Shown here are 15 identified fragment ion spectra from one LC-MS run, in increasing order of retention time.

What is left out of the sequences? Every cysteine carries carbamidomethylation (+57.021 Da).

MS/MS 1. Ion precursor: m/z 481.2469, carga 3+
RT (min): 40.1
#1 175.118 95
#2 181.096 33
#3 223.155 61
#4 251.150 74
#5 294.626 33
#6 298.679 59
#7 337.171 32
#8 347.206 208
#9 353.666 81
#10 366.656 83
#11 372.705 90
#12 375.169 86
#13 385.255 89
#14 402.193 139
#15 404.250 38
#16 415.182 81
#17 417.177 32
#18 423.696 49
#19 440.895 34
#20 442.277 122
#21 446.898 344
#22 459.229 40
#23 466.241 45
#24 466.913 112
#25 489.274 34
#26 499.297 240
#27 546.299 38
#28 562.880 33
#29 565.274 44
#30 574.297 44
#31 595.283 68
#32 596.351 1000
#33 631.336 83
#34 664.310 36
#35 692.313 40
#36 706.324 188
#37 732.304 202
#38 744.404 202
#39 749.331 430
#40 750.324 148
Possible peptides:
1) [Carbamyl]-HRPEEGPPGPLGR	99%
Calculated monoisotopic mass: 1440.7222 Da | Precursor mass error: -2.3 ppm | Species: Homo sapiens | Precursor neutral mass: 1440.719 Da
Peaks accounted for: 175.118 -> y1, 298.679 -> y6^2, 337.171 -> b2, 347.206 -> y7^2, 366.656 -> b6-NH3^2, 375.169 -> b6^2, 415.182 -> b7-NH3^2, 423.696 -> b7^2, 442.277 -> y4, 499.297 -> y5, 596.351 -> y6, 631.336 -> y12^2, 692.313 -> b5, 732.304 -> b6-NH3, 749.331 -> b6

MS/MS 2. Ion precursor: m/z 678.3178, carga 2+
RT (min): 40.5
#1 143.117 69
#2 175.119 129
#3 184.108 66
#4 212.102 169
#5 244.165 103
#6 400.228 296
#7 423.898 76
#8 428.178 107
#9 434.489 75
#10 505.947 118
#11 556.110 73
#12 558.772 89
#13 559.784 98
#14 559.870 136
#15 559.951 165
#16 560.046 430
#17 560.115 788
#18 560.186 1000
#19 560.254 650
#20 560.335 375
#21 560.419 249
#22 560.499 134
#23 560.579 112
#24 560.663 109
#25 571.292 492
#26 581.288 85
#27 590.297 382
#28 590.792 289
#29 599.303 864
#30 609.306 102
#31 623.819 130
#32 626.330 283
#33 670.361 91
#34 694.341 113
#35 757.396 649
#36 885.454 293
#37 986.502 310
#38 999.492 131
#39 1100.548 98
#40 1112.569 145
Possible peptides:
1) [Carbamyl]-DPNTQSVGNPQR	99%
Calculated monoisotopic mass: 1354.6226 Da | Precursor mass error: -1.1 ppm | Species: Homo sapiens | Precursor neutral mass: 1354.621 Da
Peaks accounted for: 175.119 -> y1, 400.228 -> y3, 571.292 -> y5, 590.297 -> y11-H2O^2, 590.792 -> y11-NH3^2, 599.303 -> y11^2, 670.361 -> y6, 757.396 -> y7, 885.454 -> y8, 986.502 -> y9, 1100.548 -> y10

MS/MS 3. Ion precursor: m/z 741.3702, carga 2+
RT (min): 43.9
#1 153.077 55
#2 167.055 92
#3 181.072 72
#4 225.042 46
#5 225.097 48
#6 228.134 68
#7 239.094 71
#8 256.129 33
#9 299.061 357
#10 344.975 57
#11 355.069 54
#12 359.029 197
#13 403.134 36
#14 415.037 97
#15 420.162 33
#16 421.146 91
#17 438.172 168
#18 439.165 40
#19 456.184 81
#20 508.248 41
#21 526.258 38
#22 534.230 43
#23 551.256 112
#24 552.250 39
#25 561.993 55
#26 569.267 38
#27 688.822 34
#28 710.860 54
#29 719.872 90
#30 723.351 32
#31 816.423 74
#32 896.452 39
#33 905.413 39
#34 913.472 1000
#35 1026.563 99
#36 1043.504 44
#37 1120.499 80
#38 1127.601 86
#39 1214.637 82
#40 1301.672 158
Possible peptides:
1) [Carbamyl]-HSSTLPPESTQVR	99%
Calculated monoisotopic mass: 1480.7270 Da | Precursor mass error: -0.8 ppm | Species: Homo sapiens | Precursor neutral mass: 1480.726 Da
Peaks accounted for: 153.077 -> a1, 181.072 -> b1, 228.134 -> QV internal, 438.172 -> b4-H2O, 456.184 -> b4, 551.256 -> b5-H2O, 569.267 -> b5, 816.423 -> y7, 896.452 -> y8-NH3, 913.472 -> y8, 1026.563 -> y9, 1127.601 -> y10, 1214.637 -> y11, 1301.672 -> y12

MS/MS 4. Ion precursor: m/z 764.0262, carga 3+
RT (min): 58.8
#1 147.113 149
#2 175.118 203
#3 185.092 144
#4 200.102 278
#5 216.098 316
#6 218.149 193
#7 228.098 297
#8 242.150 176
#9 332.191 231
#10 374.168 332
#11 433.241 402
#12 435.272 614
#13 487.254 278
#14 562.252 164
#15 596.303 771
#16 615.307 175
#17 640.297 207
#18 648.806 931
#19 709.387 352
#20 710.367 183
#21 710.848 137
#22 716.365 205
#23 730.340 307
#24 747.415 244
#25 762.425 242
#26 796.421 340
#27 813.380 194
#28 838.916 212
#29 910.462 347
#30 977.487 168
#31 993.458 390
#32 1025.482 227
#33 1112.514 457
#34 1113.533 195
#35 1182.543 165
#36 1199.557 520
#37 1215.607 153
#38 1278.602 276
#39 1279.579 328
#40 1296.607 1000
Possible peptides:
1) SSAQLQTNYPSSDNSLYTNAK with an M+1 precursor	90%
Calculated monoisotopic mass: 2288.0557 Da | Species: Homo sapiens | Precursor neutral mass: 2289.057 Da (M+1 peak)
Peaks accounted for: 147.113 -> y1, 185.092 -> PS internal, 200.102 -> AQ internal, 216.098 -> TN internal, 218.149 -> y2, 228.098 -> b3-H2O, 242.150 -> QL internal, 332.191 -> y3, 374.168 -> b4, 433.241 -> y4, 487.254 -> b5, 596.303 -> y5, 615.307 -> b6, 640.297 -> y12-NH3^2, 648.806 -> y12^2, 709.387 -> y6, 716.365 -> b7, 730.340 -> y13^2, 796.421 -> y7, 813.380 -> b8-NH3, 910.462 -> y8, 993.458 -> b9, 1025.482 -> y9, 1112.514 -> y10, 1182.543 -> y11-NH3, 1199.557 -> y11, 1278.602 -> y12-H2O, 1279.579 -> y12-NH3, 1296.607 -> y12

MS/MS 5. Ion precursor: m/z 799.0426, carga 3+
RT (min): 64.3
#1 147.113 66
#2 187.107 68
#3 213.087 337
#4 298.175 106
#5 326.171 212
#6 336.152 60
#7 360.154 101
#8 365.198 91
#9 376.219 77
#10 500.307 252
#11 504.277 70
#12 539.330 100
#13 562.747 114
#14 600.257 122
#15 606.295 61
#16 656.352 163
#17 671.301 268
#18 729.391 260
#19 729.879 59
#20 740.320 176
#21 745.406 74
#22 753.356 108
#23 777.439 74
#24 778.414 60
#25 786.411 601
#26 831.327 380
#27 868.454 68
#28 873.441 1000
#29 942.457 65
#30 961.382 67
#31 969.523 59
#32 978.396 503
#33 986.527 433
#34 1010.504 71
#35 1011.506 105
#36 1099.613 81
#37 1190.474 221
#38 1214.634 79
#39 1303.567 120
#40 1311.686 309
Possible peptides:
1) [Acetyl]-M[Oxidation]TSQEAACFPDIISGPQQTQK	90%
Calculated monoisotopic mass: 2394.0832 Da | Precursor mass error: +9.5 ppm | Species: Homo sapiens | Precursor neutral mass: 2394.106 Da
Peaks accounted for: 147.113 -> y1, 213.087 -> PD internal, 326.171 -> PDI internal, 360.154 -> FPD internal, 365.198 -> y6^2, 376.219 -> y3, 504.277 -> y4, 656.352 -> y12^2, 729.391 -> y6, 729.879 -> y13^2, 786.411 -> y7, 873.441 -> y8, 986.527 -> y9, 1099.613 -> y10, 1214.634 -> y11, 1311.686 -> y12

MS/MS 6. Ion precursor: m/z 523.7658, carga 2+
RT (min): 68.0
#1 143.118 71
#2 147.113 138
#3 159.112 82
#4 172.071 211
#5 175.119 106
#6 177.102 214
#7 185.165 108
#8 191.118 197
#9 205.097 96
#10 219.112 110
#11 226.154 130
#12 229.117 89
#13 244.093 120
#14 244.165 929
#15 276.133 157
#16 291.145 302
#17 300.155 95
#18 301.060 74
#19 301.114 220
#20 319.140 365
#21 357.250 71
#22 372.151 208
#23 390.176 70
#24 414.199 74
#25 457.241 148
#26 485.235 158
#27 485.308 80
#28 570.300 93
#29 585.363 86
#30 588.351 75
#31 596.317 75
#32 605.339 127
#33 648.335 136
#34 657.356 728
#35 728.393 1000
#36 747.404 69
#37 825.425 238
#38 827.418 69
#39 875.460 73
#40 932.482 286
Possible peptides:
1) [Carbamyl]-AGFAGDQIPK	99%
Calculated monoisotopic mass: 1045.5193 Da | Precursor mass error: -2.1 ppm | Precursor neutral mass: 1045.517 Da
Peaks accounted for: 147.113 -> y1, 172.071 -> b2, 177.102 -> GF-CO internal, 191.118 -> FA-CO internal, 205.097 -> GF internal, 219.112 -> FA internal, 226.154 -> y2-H2O, 244.093 -> DQ internal, 244.165 -> y2, 276.133 -> GFA internal, 291.145 -> a3, 301.114 -> GDQ internal, 319.140 -> b3, 357.250 -> y3, 372.151 -> AGDQ internal, 390.176 -> b4, 414.199 -> GDQI internal, 485.308 -> y4, 657.356 -> y6, 728.393 -> y7, 875.460 -> y8, 932.482 -> y9

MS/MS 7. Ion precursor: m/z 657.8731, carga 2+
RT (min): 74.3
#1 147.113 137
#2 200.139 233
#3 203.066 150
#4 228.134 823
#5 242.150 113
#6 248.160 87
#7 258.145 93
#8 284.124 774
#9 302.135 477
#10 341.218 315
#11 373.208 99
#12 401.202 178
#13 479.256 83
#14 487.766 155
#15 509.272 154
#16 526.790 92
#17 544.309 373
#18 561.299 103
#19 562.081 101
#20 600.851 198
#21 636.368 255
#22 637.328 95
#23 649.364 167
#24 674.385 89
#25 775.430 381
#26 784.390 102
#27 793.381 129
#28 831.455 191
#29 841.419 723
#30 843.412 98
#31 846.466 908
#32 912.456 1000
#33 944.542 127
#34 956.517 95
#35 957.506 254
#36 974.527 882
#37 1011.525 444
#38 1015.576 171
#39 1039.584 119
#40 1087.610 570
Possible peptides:
1) [Carbamyl]-AILQATLREEK	99%
Calculated monoisotopic mass: 1313.7303 Da | Precursor mass error: +1.0 ppm | Species: Homo sapiens | Precursor neutral mass: 1313.732 Da
Peaks accounted for: 147.113 -> y1, 200.139 -> a2, 228.134 -> b2, 242.150 -> LQ internal, 258.145 -> y2-H2O, 341.218 -> b3, 479.256 -> y8-NH3^2, 487.766 -> y8^2, 544.309 -> y9^2, 561.299 -> y4, 600.851 -> y10^2, 649.364 -> parent-NH3^2, 674.385 -> y5, 775.430 -> y6, 846.466 -> y7, 956.517 -> y8-H2O, 957.506 -> y8-NH3, 974.527 -> y8, 1039.584 -> b9, 1087.610 -> y9

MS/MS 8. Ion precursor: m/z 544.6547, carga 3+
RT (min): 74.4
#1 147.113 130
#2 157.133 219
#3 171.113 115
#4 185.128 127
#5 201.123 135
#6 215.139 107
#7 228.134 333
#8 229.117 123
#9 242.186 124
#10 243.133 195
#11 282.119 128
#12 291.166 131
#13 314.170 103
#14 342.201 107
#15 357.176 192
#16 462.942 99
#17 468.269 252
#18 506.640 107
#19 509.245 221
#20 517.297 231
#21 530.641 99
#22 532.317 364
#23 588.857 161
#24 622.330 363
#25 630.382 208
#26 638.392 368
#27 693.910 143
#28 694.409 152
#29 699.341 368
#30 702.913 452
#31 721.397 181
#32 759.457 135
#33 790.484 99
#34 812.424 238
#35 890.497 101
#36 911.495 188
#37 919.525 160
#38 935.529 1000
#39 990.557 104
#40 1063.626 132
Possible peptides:
1) [Carbamyl]-ALEVIKPAHILQEK	99%
Calculated monoisotopic mass: 1630.9406 Da | Precursor mass error: +1.0 ppm | Species: Homo sapiens | Precursor neutral mass: 1630.942 Da
Peaks accounted for: 147.113 -> y1, 201.123 -> EV-CO internal, 215.139 -> LE-CO internal, 228.134 -> b2, 229.117 -> EV internal, 242.186 -> IK internal, 243.133 -> LE internal, 342.201 -> LEV internal, 357.176 -> b3, 468.269 -> y8^2, 506.640 -> y13^3, 517.297 -> y4, 532.317 -> y9^2, 588.857 -> y10^2, 630.382 -> y5, 638.392 -> y11^2, 693.910 -> y12-H2O^2, 694.409 -> y12-H2O^2 M+1, 702.913 -> y12^2, 759.457 -> y13^2, 935.529 -> y8, 1063.626 -> y9

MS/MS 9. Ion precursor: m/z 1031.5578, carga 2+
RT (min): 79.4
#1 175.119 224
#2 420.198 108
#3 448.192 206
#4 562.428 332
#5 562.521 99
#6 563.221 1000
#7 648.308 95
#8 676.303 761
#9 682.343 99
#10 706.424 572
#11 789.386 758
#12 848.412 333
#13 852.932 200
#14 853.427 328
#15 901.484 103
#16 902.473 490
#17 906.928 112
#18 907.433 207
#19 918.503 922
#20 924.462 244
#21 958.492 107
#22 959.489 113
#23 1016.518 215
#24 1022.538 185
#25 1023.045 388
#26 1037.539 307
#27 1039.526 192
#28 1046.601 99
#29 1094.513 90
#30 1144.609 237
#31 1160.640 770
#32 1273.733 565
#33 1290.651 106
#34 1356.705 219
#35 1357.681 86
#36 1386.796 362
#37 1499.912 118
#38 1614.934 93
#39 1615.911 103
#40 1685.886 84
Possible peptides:
1) [Gln->pyro-Glu]-QQAHDLLINKPDGTFLLR	99%
Calculated monoisotopic mass: 2061.1007 Da | Precursor mass error: +0.2 ppm | Precursor neutral mass: 2061.101 Da
Peaks accounted for: 175.119 -> y1, 420.198 -> a4, 448.192 -> b4, 563.221 -> b5, 648.308 -> a6, 676.303 -> b6, 706.424 -> y6, 789.386 -> b7, 901.484 -> y8-NH3, 902.473 -> b8, 918.503 -> y8, 1016.518 -> b9, 1022.538 -> parent-H2O^2, 1023.045 -> parent-NH3^2, 1046.601 -> y9, 1144.609 -> b10, 1160.640 -> y10, 1273.733 -> y11, 1356.705 -> b12, 1386.796 -> y12, 1499.912 -> y13, 1614.934 -> y14

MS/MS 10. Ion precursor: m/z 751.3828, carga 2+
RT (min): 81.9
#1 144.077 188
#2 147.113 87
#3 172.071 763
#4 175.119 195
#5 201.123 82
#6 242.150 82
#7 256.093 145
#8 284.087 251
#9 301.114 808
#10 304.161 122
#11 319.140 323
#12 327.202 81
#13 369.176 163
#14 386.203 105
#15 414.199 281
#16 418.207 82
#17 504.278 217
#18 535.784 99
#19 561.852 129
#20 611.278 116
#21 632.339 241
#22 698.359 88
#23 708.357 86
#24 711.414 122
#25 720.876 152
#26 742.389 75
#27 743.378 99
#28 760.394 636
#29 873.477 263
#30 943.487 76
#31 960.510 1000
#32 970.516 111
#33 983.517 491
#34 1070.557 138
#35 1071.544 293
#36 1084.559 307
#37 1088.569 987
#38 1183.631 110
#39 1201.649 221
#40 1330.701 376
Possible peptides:
1) [Carbamyl]-QQ[Deamidated]IQSIQQSIER	90%
2) [Carbamyl]-Q[Deamidated]QIQSIQQSIER	5%
Calculated monoisotopic mass: 1500.7532 Da | Precursor mass error: -1.5 ppm | Species: Homo sapiens | Precursor neutral mass: 1500.751 Da
Peaks accounted for (top candidate): 144.077 -> a1, 172.071 -> b1, 175.119 -> y1, 201.123 -> SI internal, 242.150 -> IQ internal, 284.087 -> b2-NH3, 301.114 -> b2, 304.161 -> y2, 386.203 -> a3, 414.199 -> b3, 504.278 -> y4, 535.784 -> y9-H2O^2, 611.278 -> b5-H2O, 632.339 -> y5, 760.394 -> y6, 873.477 -> y7, 943.487 -> y8-NH3, 960.510 -> y8, 1070.557 -> y9-H2O, 1071.544 -> y9-NH3, 1088.569 -> y9, 1201.649 -> y10, 1330.701 -> y11

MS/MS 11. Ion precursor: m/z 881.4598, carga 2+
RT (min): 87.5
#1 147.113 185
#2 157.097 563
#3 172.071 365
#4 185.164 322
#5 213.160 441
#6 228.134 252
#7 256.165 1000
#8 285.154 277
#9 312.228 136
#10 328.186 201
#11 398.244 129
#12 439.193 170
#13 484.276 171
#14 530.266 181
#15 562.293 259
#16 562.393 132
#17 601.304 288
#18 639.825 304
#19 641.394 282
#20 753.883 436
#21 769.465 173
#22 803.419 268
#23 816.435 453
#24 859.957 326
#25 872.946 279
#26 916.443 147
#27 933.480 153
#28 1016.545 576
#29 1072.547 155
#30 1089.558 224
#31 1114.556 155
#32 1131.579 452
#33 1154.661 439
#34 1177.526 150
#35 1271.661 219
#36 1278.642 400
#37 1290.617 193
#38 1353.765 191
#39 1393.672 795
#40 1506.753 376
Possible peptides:
1) [Carbamyl]-IVIDFDSINSRPSQK	99%
Calculated monoisotopic mass: 1760.9057 Da | Precursor mass error: -0.4 ppm | Species: Homo sapiens | Precursor neutral mass: 1760.905 Da
Peaks accounted for: 147.113 -> y1, 157.097 -> b1, 185.164 -> VI-CO internal, 213.160 -> VI internal, 228.134 -> IN internal, 256.165 -> b2, 328.186 -> VID internal, 484.276 -> b4, 639.825 -> y11^2, 753.883 -> y13^2, 803.419 -> y14^2, 816.435 -> y7, 872.946 -> parent-NH3^2, 1016.545 -> y9, 1114.556 -> y10-NH3, 1131.579 -> y10, 1278.642 -> y11, 1393.672 -> y12, 1506.753 -> y13

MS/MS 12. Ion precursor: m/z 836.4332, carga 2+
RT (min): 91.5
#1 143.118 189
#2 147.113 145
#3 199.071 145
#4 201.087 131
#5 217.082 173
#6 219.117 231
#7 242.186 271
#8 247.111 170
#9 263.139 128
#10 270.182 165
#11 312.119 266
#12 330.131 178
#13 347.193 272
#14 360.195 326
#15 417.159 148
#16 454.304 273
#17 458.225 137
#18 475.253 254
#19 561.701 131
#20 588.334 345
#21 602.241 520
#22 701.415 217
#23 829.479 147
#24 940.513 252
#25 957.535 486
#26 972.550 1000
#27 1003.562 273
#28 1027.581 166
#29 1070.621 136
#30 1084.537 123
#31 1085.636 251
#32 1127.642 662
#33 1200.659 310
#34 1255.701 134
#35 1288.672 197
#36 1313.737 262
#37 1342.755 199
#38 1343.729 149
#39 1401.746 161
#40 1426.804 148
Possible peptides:
1) [Carbamyl]-ASQSQGIQQLLQAEK	99%
Calculated monoisotopic mass: 1670.8588 Da | Precursor mass error: -4.1 ppm | Precursor neutral mass: 1670.852 Da
Peaks accounted for: 147.113 -> y1, 201.087 -> AE internal, 347.193 -> y3, 458.225 -> y4-NH3, 475.253 -> y4, 588.334 -> y5, 701.415 -> y6, 829.479 -> y7, 940.513 -> y8-NH3, 957.535 -> y8, 1070.621 -> y9, 1084.537 -> b10, 1127.642 -> y10, 1255.701 -> y11

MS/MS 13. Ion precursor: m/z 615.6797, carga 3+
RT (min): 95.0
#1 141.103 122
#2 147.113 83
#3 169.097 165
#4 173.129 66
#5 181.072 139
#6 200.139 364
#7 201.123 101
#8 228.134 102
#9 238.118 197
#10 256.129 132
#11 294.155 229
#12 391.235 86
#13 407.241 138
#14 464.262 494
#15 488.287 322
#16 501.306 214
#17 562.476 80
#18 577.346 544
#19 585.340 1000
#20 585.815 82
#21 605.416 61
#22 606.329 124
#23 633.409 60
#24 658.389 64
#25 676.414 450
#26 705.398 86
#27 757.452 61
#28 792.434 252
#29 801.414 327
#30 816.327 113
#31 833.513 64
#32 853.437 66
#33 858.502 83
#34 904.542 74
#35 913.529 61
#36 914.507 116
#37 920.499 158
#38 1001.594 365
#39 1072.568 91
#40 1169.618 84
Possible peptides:
1) [Carbamyl]-HIIGLVPASISEPPPFK	99%
Calculated monoisotopic mass: 1844.0196 Da | Precursor mass error: -1.3 ppm | Species: Homo sapiens | Precursor neutral mass: 1844.017 Da
Peaks accounted for: 141.103 -> PA-CO internal, 147.113 -> y1, 169.097 -> PA internal, 173.129 -> SI-CO internal, 181.072 -> b1, 201.123 -> SI internal, 238.118 -> PAS-H2O internal, 256.129 -> PAS internal, 294.155 -> b2, 391.235 -> y3, 407.241 -> b3, 464.262 -> b4, 488.287 -> y4, 577.346 -> b5, 585.340 -> y5, 676.414 -> b6, 801.414 -> y7, 913.529 -> b9-H2O, 914.507 -> y8, 1072.568 -> y10, 1169.618 -> y11

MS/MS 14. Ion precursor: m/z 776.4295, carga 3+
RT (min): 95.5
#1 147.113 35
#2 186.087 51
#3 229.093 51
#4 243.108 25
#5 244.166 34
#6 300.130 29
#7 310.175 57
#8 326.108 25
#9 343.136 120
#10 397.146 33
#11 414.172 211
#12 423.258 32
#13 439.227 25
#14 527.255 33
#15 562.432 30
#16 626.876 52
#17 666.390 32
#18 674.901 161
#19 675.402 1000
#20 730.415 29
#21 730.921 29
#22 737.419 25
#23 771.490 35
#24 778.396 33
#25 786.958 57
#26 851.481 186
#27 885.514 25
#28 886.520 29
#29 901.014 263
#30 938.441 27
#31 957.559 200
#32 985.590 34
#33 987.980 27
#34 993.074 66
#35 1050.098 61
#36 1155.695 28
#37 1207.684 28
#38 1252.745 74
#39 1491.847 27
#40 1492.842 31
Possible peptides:
1) [Carbamyl]-GQNALVELQTQRPIALELYK	99%
Calculated monoisotopic mass: 2326.2645 Da | Precursor mass error: +0.9 ppm | Species: Homo sapiens | Precursor neutral mass: 2326.267 Da
Peaks accounted for: 147.113 -> y1, 186.087 -> NA internal, 229.093 -> b2, 243.108 -> QN internal, 310.175 -> y2, 326.108 -> b3-NH3, 343.136 -> b3, 397.146 -> b4-NH3, 414.172 -> b4, 423.258 -> y3, 527.255 -> b5, 666.390 -> y11^2, 730.415 -> y12^2, 730.921 -> y12^2 M+1, 786.958 -> y13^2, 851.481 -> y14^2, 901.014 -> y15^2, 957.559 -> y16^2, 993.074 -> y17^2, 1050.098 -> y18^2

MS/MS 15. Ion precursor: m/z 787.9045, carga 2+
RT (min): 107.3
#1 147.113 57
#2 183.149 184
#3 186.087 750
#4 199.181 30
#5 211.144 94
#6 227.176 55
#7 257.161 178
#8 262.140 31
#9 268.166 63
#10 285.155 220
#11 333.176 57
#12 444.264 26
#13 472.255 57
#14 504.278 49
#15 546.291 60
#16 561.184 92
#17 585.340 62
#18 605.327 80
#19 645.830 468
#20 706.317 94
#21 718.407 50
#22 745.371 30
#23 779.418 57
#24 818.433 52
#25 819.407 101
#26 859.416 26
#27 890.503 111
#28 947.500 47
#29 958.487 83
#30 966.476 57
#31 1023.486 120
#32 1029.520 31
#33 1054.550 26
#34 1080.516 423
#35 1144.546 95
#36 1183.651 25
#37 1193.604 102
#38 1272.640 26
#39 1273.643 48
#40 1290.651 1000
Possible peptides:
1) [Carbamyl]-AAVPLGGFLCNVADK	99%
Calculated monoisotopic mass: 1573.7923 Da | Precursor mass error: +1.4 ppm | Species: Homo sapiens | Precursor neutral mass: 1573.794 Da
Peaks accounted for: 147.113 -> y1, 183.149 -> PL-CO internal, 186.087 -> b2, 211.144 -> PL internal, 257.161 -> a3, 262.140 -> y2, 268.166 -> AVP internal, 285.155 -> b3, 333.176 -> y3, 472.255 -> PLGGF internal, 546.291 -> y5, 585.340 -> PLGGFL internal, 645.830 -> y12^2, 706.317 -> y6, 819.407 -> y7, 966.476 -> y8, 1023.486 -> y9, 1029.520 -> b10, 1080.516 -> y10, 1193.604 -> y11, 1272.640 -> y12-H2O, 1273.643 -> y12-NH3, 1290.651 -> y12

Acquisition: organism=Homo sapiens. Digestion enzyme: trypsin. Frag. method: HCD.